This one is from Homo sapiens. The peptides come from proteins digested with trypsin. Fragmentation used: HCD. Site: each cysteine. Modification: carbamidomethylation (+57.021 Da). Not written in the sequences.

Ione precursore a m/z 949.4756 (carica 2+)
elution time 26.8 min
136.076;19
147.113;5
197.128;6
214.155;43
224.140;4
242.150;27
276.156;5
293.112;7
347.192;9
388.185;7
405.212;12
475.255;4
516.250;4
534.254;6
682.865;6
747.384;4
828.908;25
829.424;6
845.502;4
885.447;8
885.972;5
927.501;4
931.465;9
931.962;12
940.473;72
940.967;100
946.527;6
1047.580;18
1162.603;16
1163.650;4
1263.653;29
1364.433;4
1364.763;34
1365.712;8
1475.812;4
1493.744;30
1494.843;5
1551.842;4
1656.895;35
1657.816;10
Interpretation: QLYETTDTTTRLQAEK, 99%
Precursor error: -3.3 ppm | Matched intensity: 75% | Bonds covered: 12 of 15 | Protein: Exportin-7 (XPO7, Q9UIA9) | Taxon: Homo sapiens | Precursor neutral mass: 1896.937 Da | Residues whose order the peaks leave open: T9-L12
Fragment matches: parent-NH3++ = 940.967 | parent-H2O++ = 940.473 | a2 = 214.155 | y13 = 1493.744 | y11 = 1263.653 | b2 = 242.150 | y14++ = 828.908 | imm. Y = 136.076 | y9 = 1047.580 | y10 = 1162.603 | b3 = 405.212 | y3 = 347.192 | y15++ = 885.447 | b3-NH3 = 388.185 | internal-YE = 293.112 | b4 = 534.254 | y8 = 946.527 | y12++ = 682.865 | y1 = 147.113 | y2 = 276.156 | b4-H2O = 516.250 | b2-H2O = 224.140 | y13++ = 747.384 | y4 = 475.255